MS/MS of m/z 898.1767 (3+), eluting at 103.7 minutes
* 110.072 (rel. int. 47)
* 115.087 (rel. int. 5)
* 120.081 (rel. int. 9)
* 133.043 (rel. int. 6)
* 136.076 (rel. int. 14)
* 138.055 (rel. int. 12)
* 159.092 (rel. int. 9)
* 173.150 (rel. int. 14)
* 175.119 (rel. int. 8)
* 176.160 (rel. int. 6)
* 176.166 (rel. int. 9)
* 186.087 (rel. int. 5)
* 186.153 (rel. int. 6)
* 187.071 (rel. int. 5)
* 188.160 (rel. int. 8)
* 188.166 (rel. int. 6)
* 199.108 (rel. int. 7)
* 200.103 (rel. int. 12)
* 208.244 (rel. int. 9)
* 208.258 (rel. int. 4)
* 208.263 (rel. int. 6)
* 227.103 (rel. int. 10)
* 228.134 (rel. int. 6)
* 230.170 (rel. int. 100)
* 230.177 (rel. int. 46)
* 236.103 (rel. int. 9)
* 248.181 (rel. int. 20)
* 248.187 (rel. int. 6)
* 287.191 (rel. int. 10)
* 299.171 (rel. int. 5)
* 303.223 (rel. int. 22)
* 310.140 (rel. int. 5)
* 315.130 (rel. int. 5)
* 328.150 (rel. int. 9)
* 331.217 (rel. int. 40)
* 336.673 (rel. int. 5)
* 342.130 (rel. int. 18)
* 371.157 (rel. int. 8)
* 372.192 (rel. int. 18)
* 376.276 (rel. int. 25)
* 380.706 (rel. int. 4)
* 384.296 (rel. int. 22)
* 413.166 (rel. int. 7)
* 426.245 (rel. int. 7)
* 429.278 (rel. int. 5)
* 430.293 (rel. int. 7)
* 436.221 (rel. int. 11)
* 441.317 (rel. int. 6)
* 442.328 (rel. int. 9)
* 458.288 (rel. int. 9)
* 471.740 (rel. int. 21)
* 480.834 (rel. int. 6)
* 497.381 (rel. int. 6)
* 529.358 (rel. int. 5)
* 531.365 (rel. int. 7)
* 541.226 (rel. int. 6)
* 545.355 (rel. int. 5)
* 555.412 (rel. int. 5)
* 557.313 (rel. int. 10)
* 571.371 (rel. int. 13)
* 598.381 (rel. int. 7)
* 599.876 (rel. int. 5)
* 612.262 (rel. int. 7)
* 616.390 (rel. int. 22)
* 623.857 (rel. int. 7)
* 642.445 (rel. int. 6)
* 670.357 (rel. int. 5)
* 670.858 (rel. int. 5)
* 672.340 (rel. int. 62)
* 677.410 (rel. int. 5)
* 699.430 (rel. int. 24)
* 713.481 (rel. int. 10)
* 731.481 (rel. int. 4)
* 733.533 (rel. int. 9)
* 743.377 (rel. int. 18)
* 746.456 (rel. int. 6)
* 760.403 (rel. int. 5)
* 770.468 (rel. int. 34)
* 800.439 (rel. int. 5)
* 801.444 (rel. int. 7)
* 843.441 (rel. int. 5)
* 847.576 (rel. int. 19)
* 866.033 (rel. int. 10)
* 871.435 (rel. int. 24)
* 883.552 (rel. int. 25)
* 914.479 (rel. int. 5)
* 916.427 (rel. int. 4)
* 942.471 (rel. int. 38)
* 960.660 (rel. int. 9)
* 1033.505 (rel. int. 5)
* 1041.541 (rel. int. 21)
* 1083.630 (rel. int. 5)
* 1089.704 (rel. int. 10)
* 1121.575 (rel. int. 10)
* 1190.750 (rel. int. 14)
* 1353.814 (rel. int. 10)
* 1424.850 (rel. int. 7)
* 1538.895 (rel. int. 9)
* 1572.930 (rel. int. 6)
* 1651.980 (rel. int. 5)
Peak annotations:
intact tag 230.170
b4 672.340
b1 331.217
b7 942.471
y1 376.276
b6 871.435
a1 303.223
b8 1041.541
y3 847.576
b5 743.377
internal PED 342.130
Imm-Y 136.076
y6 1190.750
y7 1353.814
y5 1089.704
b3 557.313
y4 960.660
y2 733.533
y9 1538.895
internal PEDA 413.166
internal PEDAQA 612.262
y8 1424.850
y4²⁺ 480.834
internal PEDAQ 541.226
internal DAQ 315.130
a7 914.479
internal QAV 299.171
y10 1651.980
y5²⁺ 545.355
y7²⁺ 677.410
a6 843.441
Call: (+229.16)-TPEDAQAVINAYTEINK(+229.16)K(+229.16)
Certainty: firm, 99%
PTMs: a TMT 6/10/11-plex tag on the N-terminus, a TMT 6/10/11-plex tag on K17 and a TMT 6/10/11-plex tag on K18
Monoisotopic mass: 2691.5052 Da
Bonds covered: 16 of 17
Species: Homo sapiens
Observed mass: 2691.508 Da
Stretches of unproven order: P2-E3

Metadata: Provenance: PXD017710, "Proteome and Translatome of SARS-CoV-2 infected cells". The sample was obtained from Homo sapiens. Conditions of this sample: run type: fraction series; material: cells; fraction: 6. Cleaved with trypsin. The instrument in this experiment was Q Exactive HF; ions were fragmented by HCD.